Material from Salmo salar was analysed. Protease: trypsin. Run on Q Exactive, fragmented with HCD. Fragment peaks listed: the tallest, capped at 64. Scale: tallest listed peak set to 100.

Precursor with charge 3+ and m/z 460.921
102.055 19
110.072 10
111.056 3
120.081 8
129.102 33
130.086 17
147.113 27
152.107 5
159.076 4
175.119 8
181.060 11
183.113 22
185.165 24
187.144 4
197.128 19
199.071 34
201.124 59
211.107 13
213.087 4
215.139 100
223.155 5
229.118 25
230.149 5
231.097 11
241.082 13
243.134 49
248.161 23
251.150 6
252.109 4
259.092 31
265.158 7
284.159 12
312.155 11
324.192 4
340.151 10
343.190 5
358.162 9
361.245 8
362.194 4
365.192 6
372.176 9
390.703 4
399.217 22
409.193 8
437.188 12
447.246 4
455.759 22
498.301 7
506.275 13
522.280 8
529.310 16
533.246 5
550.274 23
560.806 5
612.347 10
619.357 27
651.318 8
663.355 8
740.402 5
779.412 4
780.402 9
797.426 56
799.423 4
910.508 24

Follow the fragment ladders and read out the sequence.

The 3+ precursor ion, m/z 460.921, has neutral mass 1379.741 Da.

y series (read from the C-terminus; start 19.018, water plus a proton):
y1 147.113: +128.095 = K
y2 248.161: +101.048 = T
y3 361.245: +113.084 = L/I
y4 498.301: +137.056 = H
y5 612.347: +114.046 = N
y6 740.402: +128.055 = Q
y7 797.426: +57.024 = G
y8 910.508: +113.082 = L/I
Taking the last y ion from MH+ leaves 470.24 = a stretch of undetermined residues

The b series is read from the N-terminus and starts from a proton (1.007):
b2 243.134: +242.127 = a gap that could be E + L/I, or K + N
b3 372.176: +129.042 = E

b 372.176 plus y 910.508 differs from the neutral mass plus two protons by 99.07 = V

That gives [242.127 Da]EVLGQNHLTK; these steps do not settle the rest. L stands for leucine or isoleucine, which have the same mass.

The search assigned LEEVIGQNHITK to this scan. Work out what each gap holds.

242.127 Da is LE, whose residues add up to 242.127.
The peptide's calculated mass is 1379.741 Da.

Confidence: very strong
Fragment annotation:
* 147.11 = y1
* 248.16 = y2
* 361.25 = y3
* 498.30 = y4
* 612.35 = y5
* 740.40 = y6
* 797.43 = y7
* 399.22 = y7++
* 910.51 = y8
* 455.76 = y8++
* 243.13 = b2
* 372.18 = b3
* 129.10 = y1-H2O
* 130.09 = y1-NH3
* 230.15 = y2-H2O
* 362.19 = y6-NH3++
* 779.41 = y7-H2O
* 780.40 = y7-NH3
* 390.70 = y7-NH3++
* 447.25 = y8-NH3++
* 560.81 = y10-H2O++
* 215.14 = a2
* 201.12 = int(EV-CO)
* 211.11 = int(EV-H2O)
* 223.16 = int(HI-CO)
* 229.12 = int(EV)
* 231.10 = int(EE-CO)
* 241.08 = int(EE-H2O)
* 251.15 = int(HI)
* 252.11 = int(NH)
* 259.09 = int(EE)
* 340.15 = int(EEV-H2O)
* 358.16 = int(EEV)
* 365.19 = int(NHI)
* 437.19 = int(GQNH)
* 102.06 = E immonium
* 110.07 = H immonium